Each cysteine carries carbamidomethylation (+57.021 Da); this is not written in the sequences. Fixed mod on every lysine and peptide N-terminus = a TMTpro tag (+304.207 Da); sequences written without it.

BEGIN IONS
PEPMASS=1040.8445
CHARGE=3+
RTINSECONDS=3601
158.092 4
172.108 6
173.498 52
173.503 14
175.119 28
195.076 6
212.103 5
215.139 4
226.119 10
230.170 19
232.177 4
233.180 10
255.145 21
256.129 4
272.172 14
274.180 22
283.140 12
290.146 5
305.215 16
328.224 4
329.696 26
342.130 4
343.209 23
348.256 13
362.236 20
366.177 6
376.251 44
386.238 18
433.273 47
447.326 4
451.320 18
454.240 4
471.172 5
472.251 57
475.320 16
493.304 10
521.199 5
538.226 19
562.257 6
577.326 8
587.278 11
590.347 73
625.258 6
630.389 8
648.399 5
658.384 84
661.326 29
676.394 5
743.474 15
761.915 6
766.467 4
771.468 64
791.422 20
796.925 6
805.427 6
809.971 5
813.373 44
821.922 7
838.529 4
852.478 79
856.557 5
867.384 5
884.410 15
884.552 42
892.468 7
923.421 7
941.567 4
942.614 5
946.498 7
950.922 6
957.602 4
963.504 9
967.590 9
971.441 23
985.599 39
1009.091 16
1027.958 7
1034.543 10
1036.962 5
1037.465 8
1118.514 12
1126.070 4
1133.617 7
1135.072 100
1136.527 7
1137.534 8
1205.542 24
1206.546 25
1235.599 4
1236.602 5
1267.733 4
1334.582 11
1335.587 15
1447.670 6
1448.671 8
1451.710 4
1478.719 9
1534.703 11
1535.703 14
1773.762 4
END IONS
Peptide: AGPQLLTPGQM(ox)GDSLESFSAPEDEAPR - firm, 99%
PTMs: oxidation on M11
Precursor mass error: +2.4 ppm
Cleavages seen: 20 of 26
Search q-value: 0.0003
Source protein: Phosphatase and actin regulator 2 (Phactr2, P62025)
Taxon: Rattus norvegicus
Observed mass: 3119.512 Da
Order not shown by the fragments: P3-Q4, P8-Q10, M11-D13, P21-E22
Assigned peaks: 158.092 [y1-17] | 172.108 [y3^2+] | 175.119 [y1] | 215.139 [internal LT] | 226.119 [internal PQ] | 255.145 [y2-17] | 256.129 [internal TPG] | 272.172 [y2] | 283.140 [internal GPQ] | 305.215 [tag ion] | 328.224 [internal LLT] | 342.130 [internal PED] | 343.209 [y3] | 348.256 [a1] | 376.251 [b1] | 433.273 [b2] | 454.240 [y4-18] | 471.172 [internal PEDE] | 472.251 [y4] | 587.278 [y5] | 630.389 [a4] | 658.384 [b4] | 743.474 [a5] | 771.468 [b5] | 813.373 [y7] | 856.557 [a6] | 867.384 [y8-17] | 884.410 [y8] | 884.552 [b6] | 957.602 [a7] | 967.590 [b7-18] | 971.441 [y9] | 985.599 [b7] | 1118.514 [y10] | 1205.542 [y11] | 1206.546 [y11 isotope] | 1267.733 [b10] | 1334.582 [y12] | 1335.587 [y12 isotope] | 1447.670 [y13] | 1448.671 [y13 isotope] | 1534.703 [y14] | 1535.703 [y14 isotope]

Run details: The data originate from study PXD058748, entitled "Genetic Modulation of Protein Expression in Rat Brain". Species of origin: Rattus norvegicus. The sample: material: whole brain. The protease here was trypsin. Acquisition details: instrument Orbitrap Fusion, fragmentation HCD.